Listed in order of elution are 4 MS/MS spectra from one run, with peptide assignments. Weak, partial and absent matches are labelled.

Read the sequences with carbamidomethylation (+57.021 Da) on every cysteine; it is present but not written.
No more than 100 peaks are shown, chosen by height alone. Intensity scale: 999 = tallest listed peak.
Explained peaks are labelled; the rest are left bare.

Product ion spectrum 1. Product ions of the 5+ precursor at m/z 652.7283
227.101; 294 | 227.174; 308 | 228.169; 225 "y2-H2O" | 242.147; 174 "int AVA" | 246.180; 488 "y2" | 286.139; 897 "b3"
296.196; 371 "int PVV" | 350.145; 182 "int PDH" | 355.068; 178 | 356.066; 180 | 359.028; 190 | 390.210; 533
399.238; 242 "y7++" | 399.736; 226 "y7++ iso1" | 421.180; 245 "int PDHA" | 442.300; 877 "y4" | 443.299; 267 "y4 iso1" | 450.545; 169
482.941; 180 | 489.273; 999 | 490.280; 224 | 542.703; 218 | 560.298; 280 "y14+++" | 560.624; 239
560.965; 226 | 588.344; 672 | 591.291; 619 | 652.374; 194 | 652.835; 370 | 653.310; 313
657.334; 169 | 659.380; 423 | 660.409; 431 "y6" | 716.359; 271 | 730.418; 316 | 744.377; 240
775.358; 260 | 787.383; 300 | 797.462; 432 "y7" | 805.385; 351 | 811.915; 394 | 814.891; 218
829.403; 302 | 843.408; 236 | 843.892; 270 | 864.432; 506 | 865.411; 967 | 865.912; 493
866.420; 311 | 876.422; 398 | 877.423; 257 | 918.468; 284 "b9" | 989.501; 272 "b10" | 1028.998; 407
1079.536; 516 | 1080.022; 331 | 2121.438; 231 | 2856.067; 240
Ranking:
  LGDLPDHAVAITFDDGYRDNYLHAFPVVK at M+1 (confidence 50%)
  LGDLPDHAVAITFDDGYRDN(+0.98)YLHAFPVVK (confidence 40%)
Protein's organism: Nitrospira moscoviensis
Precursor neutral mass: 3258.605 Da (M+1 peak)

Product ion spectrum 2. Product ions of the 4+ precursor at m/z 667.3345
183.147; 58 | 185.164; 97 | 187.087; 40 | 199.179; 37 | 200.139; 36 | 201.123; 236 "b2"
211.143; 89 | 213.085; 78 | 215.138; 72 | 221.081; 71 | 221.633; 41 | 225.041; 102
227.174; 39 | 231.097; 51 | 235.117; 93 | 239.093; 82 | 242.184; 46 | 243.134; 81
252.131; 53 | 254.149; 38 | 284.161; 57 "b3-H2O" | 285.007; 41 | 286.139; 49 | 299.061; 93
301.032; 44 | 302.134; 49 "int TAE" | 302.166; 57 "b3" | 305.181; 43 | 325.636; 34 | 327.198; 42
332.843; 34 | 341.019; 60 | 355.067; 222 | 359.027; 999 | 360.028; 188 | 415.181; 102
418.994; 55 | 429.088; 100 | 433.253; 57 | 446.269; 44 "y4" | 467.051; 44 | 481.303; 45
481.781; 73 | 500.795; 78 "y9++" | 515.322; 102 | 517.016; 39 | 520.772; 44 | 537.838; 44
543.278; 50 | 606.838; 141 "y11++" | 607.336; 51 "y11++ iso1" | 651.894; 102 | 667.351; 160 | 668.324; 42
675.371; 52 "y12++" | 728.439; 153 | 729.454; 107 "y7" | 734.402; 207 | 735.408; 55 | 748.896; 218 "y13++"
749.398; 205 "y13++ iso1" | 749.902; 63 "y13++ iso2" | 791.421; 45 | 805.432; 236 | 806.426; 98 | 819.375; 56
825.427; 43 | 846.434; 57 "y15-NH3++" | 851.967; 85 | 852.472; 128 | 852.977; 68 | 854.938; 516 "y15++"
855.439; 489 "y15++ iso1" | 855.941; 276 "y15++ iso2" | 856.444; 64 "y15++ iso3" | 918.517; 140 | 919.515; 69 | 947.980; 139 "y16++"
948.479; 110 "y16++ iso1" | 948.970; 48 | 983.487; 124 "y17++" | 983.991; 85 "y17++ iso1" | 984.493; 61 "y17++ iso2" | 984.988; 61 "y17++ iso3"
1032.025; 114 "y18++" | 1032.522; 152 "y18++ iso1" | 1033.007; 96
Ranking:
  SLTAETPAWPDFHPDRDLVALASR at M+1 (confidence 99%)
Backbone bonds with an ion: 12 of 23
Protein's organism: Nitrospira moscoviensis
Precursor neutral mass: 2665.309 Da (M+1 peak)

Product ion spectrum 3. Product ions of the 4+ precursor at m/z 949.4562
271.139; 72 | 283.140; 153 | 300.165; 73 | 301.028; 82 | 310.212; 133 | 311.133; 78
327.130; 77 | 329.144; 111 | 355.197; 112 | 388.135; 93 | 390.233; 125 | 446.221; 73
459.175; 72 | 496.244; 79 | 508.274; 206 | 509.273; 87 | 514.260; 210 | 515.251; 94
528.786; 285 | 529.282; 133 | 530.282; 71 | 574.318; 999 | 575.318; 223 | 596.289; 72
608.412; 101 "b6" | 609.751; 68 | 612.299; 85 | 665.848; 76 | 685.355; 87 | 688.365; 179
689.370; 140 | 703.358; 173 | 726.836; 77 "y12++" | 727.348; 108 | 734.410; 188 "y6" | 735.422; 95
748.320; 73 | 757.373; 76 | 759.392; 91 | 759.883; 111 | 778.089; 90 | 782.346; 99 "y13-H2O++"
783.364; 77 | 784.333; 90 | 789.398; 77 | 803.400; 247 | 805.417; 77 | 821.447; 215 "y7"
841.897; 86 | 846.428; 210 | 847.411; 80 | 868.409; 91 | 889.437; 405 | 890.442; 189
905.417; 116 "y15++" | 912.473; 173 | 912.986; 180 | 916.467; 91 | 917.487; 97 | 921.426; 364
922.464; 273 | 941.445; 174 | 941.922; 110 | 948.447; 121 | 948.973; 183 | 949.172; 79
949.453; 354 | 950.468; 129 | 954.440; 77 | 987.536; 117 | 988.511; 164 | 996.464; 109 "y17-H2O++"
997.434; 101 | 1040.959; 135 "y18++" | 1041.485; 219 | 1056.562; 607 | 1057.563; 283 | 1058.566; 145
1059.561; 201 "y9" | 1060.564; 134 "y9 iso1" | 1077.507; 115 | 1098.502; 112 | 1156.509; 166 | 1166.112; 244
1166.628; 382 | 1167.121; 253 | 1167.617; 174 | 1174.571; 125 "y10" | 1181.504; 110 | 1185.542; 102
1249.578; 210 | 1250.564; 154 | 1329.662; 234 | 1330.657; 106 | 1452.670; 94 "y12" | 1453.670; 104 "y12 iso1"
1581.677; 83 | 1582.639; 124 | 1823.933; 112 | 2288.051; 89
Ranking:
  GLKPVLWCTQDQTALAEAEVEYDDHTSPSIYVR at M+3 (confidence 60%)
  GLKPVLWCTQDQ(+0.98)TALAEAEVEYDDHTSPSIYVR at M+2 (confidence 15%)
  GLKPVLWCTQ(+0.98)DQTALAEAEVEYDDHTSPSIYVR at M+2 (confidence 15%)
Protein's organism: Nitrospira moscoviensis
Precursor neutral mass: 3793.796 Da (M+3 peak)

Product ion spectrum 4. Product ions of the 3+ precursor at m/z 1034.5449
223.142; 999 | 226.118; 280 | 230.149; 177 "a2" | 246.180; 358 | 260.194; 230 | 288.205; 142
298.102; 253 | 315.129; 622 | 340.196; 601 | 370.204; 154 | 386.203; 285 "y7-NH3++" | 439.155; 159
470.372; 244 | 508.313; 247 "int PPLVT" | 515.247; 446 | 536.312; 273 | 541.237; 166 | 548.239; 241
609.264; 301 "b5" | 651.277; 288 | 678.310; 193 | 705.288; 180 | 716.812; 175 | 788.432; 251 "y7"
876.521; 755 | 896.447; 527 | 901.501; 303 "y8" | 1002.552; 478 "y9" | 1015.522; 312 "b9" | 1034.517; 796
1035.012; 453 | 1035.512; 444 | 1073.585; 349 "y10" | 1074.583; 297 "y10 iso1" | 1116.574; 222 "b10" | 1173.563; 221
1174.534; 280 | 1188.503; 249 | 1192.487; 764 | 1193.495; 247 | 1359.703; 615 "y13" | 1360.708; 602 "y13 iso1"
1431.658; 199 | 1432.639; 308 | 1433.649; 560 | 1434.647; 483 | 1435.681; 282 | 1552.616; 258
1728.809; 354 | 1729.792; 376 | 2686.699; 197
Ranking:
  KEMGYPPLVTPTSQIVGTQATLNVLTGER at M+1 (confidence 90%)
Backbone bonds with an ion: 8 of 28
Protein's organism: Nitrospira moscoviensis
Precursor neutral mass: 3100.613 Da (M+1 peak)

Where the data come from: The sample derives from Nitrospira moscoviensis. Experimental condition: run type: fraction series; strain: M-1; genome: NZ_CP011801.1; material: cells; medium: NOB mineral salts medium with nitrite; setting: membrane bioreactor, steady state; extract: soluble protein fraction, high pH reversed-phase fractionated; fraction: high pH fraction 6. The peptides result from digestion with trypsin. Instrument = Q Exactive.